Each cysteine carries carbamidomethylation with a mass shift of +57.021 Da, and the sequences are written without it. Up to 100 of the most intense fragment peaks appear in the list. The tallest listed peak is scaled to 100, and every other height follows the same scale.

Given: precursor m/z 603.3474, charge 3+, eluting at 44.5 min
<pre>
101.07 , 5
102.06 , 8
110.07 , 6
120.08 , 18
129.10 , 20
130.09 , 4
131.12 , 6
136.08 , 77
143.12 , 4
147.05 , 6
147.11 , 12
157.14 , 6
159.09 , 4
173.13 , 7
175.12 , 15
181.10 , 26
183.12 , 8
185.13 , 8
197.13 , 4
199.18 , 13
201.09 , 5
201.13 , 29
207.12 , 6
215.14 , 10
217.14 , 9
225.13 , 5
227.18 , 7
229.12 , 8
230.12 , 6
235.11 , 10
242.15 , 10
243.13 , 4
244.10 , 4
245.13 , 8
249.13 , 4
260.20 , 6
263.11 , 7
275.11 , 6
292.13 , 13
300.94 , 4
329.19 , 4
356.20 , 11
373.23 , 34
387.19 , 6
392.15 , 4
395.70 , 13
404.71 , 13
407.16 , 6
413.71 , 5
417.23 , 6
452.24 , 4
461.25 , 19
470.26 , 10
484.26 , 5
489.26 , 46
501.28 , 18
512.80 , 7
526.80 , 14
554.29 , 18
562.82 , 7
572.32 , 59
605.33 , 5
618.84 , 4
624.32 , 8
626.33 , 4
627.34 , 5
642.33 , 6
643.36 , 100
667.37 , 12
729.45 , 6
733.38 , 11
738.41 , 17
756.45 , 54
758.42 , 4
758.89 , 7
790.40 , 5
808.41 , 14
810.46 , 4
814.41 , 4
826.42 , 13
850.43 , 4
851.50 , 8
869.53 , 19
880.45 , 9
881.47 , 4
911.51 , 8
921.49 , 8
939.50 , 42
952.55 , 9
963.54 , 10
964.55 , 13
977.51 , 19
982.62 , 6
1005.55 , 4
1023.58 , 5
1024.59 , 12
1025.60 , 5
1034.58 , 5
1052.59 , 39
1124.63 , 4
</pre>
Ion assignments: 101.07 is immonium Q | 102.06 is a1 | 157.14 is int(IA-CO) | 173.13 is int(SL-CO) | 175.12 is y1 | 183.12 is int(SL-H2O) | 185.13 is int(IA) | 199.18 is int(LL-CO) | 201.13 is int(SL) | 215.14 is a2 | 225.13 is b2-H2O | 227.18 is int(LL) | 356.20 is y3-NH3 | 373.23 is y3 | 404.71 is b7-H2O++ | 413.71 is b7++ | 461.25 is b8-H2O++ | 470.26 is b8++ | 484.26 is y4-NH3 | 501.28 is y4 | 526.80 is b9++ | 572.32 is y5 | 624.32 is b5-H2O | 626.33 is y6-NH3 | 642.33 is b5 | 643.36 is y6 | 756.45 is y7 | 758.42 is b14-NH3++ | 808.41 is b7-H2O | 826.42 is b7 | 869.53 is y8 | 911.51 is a8 | 921.49 is b8-H2O | 939.50 is b8 | 982.62 is y9 | 1024.59 is a9 | 1034.58 is b9-H2O | 1052.59 is b9
Putative peptide: ELERNPSLLIAAQPTR [near certain, 99%]
Modified residues: none
Formula: C78H134N24O25
Monoisotopic mass: 1806.9952 Da
Error: +13.9 ppm
Bonds covered: 9 of 15
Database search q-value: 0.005
Probably mixed in: YQDFETATLAIHNGAR (3+), giving 292.13 is b2 | 407.16 is b3 | 554.29 is y5 | 667.37 is y6 | 738.41 is y7 | 851.50 is y8 | 952.55 is y9 | 1023.58 is y10 | 1124.63 is y11

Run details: Sample details: material: bacterial cells; medium: meat simulation medium; time: exponential growth phase. Enzyme: trypsin. Data were collected with HCD fragmentation on Q Exactive HF-X.